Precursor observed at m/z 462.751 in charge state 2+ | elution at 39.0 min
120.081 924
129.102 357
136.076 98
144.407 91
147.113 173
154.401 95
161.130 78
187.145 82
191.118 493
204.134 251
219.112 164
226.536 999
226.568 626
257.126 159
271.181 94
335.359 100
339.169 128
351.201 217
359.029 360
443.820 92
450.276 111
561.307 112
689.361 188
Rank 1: AFQQVFGK (confidence 99%)
PTMs: none
Calculated monoisotopic mass: 923.4865 Da
Intensity explained: 51%
Bonds covered: 4 of 7
Measured neutral mass: 923.487 Da
Residues whose order the peaks leave open: A1-F2, Q3-V5
What each peak is: 120.081 immonium F, 129.102 y1-H2O+, 147.113 y1+, 191.118 a2+, 204.134 y2+, 219.112 b2+, 257.126 int. QQ, 351.201 y3+, 561.307 y5-NH3+, 689.361 y6-NH3+

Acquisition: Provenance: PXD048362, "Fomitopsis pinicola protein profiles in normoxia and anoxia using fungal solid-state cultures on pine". Species of origin: Fomitopsis pinicola. Digestion protease: trypsin. Recorded on Orbitrap Exploris 480.